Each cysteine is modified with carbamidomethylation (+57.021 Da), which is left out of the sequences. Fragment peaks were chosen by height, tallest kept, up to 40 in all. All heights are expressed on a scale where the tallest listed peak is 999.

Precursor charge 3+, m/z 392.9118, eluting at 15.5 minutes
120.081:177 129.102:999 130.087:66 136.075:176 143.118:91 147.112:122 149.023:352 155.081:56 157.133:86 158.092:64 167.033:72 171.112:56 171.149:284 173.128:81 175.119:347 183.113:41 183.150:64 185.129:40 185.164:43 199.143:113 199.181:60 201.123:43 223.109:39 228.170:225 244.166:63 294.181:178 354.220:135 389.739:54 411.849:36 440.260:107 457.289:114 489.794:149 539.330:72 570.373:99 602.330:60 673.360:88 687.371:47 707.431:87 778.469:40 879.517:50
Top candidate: VVVTAHLGRPK
P(correct): 0.99
PTMs: none
Calculated monoisotopic mass: 1175.7139 Da
Mass error: -0.3 ppm
Peak identities: 147.112 y1 +K | 244.166 y2 +P | 457.289 y4 +GR | 570.373 y5 +L | 707.431 y6 +H | 354.220 y6++ | 778.469 y7 +A | 389.739 y7++ | 879.517 y8 +T | 440.260 y8++ | 489.794 y9++ +V | 539.330 y10++ +V | 199.143 b2 +VV | 129.102 y1-H2O | 130.087 y1-NH3 | 171.149 a2

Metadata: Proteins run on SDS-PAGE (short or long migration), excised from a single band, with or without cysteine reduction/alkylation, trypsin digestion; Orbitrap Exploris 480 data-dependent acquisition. Recorded for this sample: material: tomb wall material. The peptides come from proteins digested with trypsin. MS/MS acquired on Orbitrap Exploris 480.